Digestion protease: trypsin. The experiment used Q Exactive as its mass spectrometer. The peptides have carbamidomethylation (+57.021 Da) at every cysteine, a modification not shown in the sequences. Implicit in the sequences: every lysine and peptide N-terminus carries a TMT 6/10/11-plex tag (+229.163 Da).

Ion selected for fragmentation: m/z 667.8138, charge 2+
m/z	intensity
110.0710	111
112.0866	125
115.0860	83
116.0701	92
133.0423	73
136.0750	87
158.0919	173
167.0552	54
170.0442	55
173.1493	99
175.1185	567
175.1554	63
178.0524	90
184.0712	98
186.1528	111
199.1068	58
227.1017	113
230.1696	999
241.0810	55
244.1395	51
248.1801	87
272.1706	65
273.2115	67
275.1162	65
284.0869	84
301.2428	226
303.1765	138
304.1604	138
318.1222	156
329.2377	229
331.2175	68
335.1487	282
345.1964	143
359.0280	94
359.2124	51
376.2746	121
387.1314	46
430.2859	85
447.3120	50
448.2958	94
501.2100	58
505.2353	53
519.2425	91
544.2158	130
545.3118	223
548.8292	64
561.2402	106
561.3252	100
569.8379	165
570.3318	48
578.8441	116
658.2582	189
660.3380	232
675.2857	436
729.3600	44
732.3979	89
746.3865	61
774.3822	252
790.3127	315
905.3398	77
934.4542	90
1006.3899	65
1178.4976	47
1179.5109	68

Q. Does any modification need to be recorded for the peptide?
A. Yes. On the peptide: deamidation on N3.

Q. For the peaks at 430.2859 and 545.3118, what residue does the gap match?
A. Difference 115.0259, in line with asparagine (N) with deamidation (residue mass 115.0269).

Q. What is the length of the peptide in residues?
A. Length: 9 residues.

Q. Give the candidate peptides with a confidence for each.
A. VTN[Deamidated]DNPECR (high)

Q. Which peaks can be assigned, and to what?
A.
230.1696 → tag ion
175.1185 → y(1)+
675.2857 → y(5)+
790.3127 → y(6)+
335.1487 → y(2)+
774.3822 → b(5)+
660.3380 → b(4)+
329.2377 → b(1)+
301.2428 → a(1)+
545.3118 → b(3)+
658.2582 → y(5)-NH3+
158.0919 → y(1)-NH3+
318.1222 → y(2)-NH3+
544.2158 → y(4)-NH3+
112.0866 → imm R-NH3
227.1017 → int(PE)
561.2402 → y(4)+
430.2859 → b(2)+
905.3398 → y(7)+
133.0423 → imm C(cam)
1006.3899 → y(8)+
746.3865 → a(5)+
199.1068 → int(PE-CO)
387.1314 → int(PEC)

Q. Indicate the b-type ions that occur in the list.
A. b1, b2, b3, b4 and b5.

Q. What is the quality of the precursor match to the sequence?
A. The calculated m/z comes out at 667.8140, for an error of -0.4 ppm.

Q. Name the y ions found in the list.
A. y1, y2, y4, y5, y6, y7 and y8.

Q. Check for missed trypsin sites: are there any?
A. None were missed.